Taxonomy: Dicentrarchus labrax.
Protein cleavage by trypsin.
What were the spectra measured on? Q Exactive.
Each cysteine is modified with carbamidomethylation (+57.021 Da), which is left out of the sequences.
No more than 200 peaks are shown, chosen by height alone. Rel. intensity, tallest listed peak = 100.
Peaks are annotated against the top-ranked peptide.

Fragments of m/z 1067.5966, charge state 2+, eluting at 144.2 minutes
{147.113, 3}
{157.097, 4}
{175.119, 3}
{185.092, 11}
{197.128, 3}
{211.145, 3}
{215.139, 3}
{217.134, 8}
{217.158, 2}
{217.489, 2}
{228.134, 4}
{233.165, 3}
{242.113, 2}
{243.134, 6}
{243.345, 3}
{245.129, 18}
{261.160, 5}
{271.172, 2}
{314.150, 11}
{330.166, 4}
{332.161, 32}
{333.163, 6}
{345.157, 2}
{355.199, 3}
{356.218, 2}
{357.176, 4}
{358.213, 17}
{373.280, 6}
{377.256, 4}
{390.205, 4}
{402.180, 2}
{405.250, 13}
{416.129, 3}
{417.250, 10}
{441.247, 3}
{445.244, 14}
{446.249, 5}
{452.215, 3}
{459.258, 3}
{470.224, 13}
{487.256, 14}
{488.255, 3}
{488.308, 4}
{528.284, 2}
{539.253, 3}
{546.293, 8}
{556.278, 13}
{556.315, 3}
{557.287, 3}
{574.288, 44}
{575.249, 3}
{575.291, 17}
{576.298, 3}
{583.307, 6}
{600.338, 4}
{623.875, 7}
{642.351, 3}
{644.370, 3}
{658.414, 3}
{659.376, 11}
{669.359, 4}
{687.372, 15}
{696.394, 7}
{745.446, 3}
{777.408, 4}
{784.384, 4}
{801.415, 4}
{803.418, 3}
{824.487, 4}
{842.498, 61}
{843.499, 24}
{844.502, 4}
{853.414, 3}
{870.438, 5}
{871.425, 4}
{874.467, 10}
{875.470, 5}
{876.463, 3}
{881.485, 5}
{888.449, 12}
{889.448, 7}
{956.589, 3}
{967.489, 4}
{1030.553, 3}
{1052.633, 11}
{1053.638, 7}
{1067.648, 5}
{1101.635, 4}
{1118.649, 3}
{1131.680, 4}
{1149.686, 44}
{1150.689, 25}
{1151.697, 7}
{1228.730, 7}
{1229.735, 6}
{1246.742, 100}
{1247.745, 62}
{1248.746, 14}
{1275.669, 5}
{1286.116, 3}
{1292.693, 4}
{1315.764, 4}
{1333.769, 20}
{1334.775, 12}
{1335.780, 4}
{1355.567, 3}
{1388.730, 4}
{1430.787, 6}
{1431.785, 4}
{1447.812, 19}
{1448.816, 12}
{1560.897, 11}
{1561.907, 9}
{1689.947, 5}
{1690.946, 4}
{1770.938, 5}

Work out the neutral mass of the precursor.
2133.179 Da, i.e. (m/z − 1.00728) × 2.

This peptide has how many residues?
Number of residues: 20.

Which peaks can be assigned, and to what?
- 147.113: y1+
- 373.280: y3+
- 488.308: y4+
- 658.414: y6+
- 745.446: y7+
- 842.498: y8+
- 1052.633: y10+
- 1149.686: y11+
- 1246.742: y12+
- 623.875: y12++
- 1333.769: y13+
- 1447.812: y14+
- 1560.897: y15+
- 1689.947: y16+
- 185.092: b2+
- 332.161: b3+
- 445.244: b4+
- 574.288: b5+
- 687.372: b6+
- 801.415: b7+
- 888.449: b8+
- 1292.693: b12+
- 824.487: y8-H2O+
- 1131.680: y11-H2O+
- 1228.730: y12-H2O+
- 1315.764: y13-H2O+
- 1430.787: y14-NH3+
- 314.150: b3-H2O+
- 556.278: b5-H2O+
- 669.359: b6-H2O+
- 784.384: b7-NH3+
- 870.438: b8-H2O+
- 871.425: b8-NH3+
- 967.489: b9-H2O+
- 1275.669: b12-NH3+
- 157.097: a2+
- 417.250: a4+
- 546.293: a5+
- 659.376: a6+
- 211.145: internal PI
- 215.139: internal LE-CO
- 217.134: internal PF-CO
- 228.134: internal IN
- 233.165: internal FL-CO
- 242.113: internal PSG
- 243.134: internal LE
- 245.129: internal PF
- 261.160: internal FL
- 355.199: internal IPSG
- 356.218: internal LEI
- 357.176: internal EIN
- 358.213: internal PFL
- 390.205: internal FLE
- 405.250: internal PPPI
- 470.224: internal PSGLD
- 487.256: internal PFLE
- 583.307: internal PSGLDL
- 600.338: internal PFLEI
- 333.163: b3+ M+1
- 446.249: b4+ M+1
- 488.255: internal PFLE M+1
- 575.291: b5+ M+1
- 576.298: b5+ M+2
- 843.499: y8+ M+1
- 844.502: y8+ M+2
- 889.448: b8+ M+1
- 1053.638: y10+ M+1
- 1150.689: y11+ M+1
- 1151.697: y11+ M+2
- 1229.735: y12-H2O+ M+1
- 1247.745: y12+ M+1
- 1248.746: y12+ M+2
- 1334.775: y13+ M+1
- 1335.780: y13+ M+2
- 1431.785: y14-NH3+ M+1
- 1448.816: y14+ M+1
- 1561.907: y15+ M+1
- 1690.946: y16+ M+1

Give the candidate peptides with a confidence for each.
1) SPFLEINSPPPIPSGLDLLK, probability 99%

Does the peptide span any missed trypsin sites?
None were missed.

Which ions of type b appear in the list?
b2, b3, b4, b5, b6, b7, b8 and b12.

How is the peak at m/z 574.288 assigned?
At m/z 574.288: b5+, corresponding to the first 5 residues (SPFLE), charge 1+.

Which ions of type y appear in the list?
y1, y3, y4, y6, y7, y8, y10, y11, y12, y13, y14, y15 and y16.